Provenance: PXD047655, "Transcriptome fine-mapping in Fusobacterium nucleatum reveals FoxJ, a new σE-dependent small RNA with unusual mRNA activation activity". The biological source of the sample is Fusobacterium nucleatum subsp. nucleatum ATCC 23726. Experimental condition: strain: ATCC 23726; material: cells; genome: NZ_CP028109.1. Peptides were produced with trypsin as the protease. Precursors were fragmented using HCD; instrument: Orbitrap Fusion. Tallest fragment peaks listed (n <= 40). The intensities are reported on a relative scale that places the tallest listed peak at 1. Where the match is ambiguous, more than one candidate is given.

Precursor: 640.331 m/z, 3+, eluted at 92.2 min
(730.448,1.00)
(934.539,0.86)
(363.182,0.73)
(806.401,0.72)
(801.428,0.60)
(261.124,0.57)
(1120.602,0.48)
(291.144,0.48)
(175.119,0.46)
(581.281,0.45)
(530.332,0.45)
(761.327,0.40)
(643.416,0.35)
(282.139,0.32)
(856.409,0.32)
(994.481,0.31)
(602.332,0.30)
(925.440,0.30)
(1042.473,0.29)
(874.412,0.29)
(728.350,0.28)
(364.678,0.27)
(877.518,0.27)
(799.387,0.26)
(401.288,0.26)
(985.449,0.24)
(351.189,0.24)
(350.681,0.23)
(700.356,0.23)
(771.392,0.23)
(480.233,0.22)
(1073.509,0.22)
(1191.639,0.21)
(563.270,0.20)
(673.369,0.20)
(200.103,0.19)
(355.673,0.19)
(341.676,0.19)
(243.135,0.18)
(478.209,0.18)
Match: RGHETFAGEGFSLELIR
Estimated confidence: 0.50
Competing matches: RGHETFAGEGFSIELIR (0.50)
The I/L forms fit the peaks equally well.
Explained peaks for the first candidate:
* 175.119 = y1
* 243.135 = int LE
* 282.139 = b5-18(2+)
* 291.144 = b5(2+)
* 351.189 = b3
* 355.673 = b6-18(2+)
* 364.678 = b6(2+)
* 401.288 = y3
* 480.233 = b4
* 530.332 = y4
* 563.270 = b5-18
* 581.281 = b5
* 643.416 = y5
* 700.356 = a6
* 728.350 = b6
* 730.448 = y6
* 771.392 = a7
* 799.387 = b7
* 856.409 = b8
* 877.518 = y7
* 934.539 = y8
* 985.449 = b9
* 1042.473 = b10
* 1120.602 = y10
* 1191.639 = y11